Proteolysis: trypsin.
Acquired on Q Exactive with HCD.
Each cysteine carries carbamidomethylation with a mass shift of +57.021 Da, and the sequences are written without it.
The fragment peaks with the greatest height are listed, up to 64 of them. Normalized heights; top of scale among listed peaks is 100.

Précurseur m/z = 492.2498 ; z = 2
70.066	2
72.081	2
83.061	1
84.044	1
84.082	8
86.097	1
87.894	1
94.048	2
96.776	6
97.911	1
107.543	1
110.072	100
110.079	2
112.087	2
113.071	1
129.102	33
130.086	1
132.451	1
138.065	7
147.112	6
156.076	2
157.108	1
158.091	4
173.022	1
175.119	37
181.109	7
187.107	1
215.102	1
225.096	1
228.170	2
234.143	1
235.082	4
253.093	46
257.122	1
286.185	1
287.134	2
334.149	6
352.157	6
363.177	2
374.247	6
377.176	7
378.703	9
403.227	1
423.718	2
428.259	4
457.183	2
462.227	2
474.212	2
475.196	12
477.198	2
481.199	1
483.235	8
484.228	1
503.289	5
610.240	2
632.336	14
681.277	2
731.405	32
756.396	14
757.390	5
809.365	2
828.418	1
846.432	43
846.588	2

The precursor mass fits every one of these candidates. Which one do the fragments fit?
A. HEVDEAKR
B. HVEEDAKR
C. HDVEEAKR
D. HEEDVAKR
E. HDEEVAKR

Choice C, HDVEEAKR.

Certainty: near certain, 99%
Labelled peaks: imm(V) at 72.081; imm(E-18) at 84.044; imm(H) at 110.072; imm(R-17) at 112.087; y1-18 at 157.108; y1-17 at 158.091; y1 at 175.119; DV-28 internal at 187.107; DV internal at 215.102; a2 at 225.096; b2-18 at 235.082; b2 at 253.093; y2-17 at 286.185; b3-18 at 334.149; b3 at 352.157; y3 at 374.247; y7^2 at 423.718; b4 at 481.199; p-18^2 at 483.235; y4 at 503.289; b5 at 610.240; y5 at 632.336; b6 at 681.277; y6 at 731.405; b7 at 809.365; y7-18 at 828.418; y7 at 846.432